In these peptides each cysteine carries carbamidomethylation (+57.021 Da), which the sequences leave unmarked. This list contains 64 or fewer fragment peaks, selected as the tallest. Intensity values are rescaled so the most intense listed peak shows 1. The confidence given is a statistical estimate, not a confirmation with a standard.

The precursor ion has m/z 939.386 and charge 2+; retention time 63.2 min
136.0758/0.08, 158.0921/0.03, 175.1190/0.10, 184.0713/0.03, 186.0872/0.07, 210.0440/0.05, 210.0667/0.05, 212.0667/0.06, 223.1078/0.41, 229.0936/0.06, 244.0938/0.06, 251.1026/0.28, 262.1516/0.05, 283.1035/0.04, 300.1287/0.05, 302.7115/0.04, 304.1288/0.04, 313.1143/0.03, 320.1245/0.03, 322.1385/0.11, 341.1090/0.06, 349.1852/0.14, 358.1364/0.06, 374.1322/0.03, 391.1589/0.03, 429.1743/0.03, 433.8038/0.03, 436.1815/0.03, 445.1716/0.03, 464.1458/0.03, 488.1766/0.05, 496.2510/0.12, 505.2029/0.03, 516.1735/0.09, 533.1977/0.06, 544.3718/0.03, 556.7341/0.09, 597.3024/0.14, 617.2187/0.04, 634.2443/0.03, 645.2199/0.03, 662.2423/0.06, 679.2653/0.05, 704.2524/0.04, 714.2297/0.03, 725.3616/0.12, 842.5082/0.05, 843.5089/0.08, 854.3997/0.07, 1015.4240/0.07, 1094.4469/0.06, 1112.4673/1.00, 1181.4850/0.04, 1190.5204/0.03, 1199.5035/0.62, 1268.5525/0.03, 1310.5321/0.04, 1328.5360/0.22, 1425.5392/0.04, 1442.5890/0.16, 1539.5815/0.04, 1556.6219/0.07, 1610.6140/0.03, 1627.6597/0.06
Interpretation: no confident match
Observed mass: 1876.757 Da

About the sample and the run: Species listed for the study: Caenorhabditis elegans and Homo sapiens. Proteins were subjected to digestion with trypsin. The mass spectrometer used was Q Exactive HF, with HCD as the fragmentation method.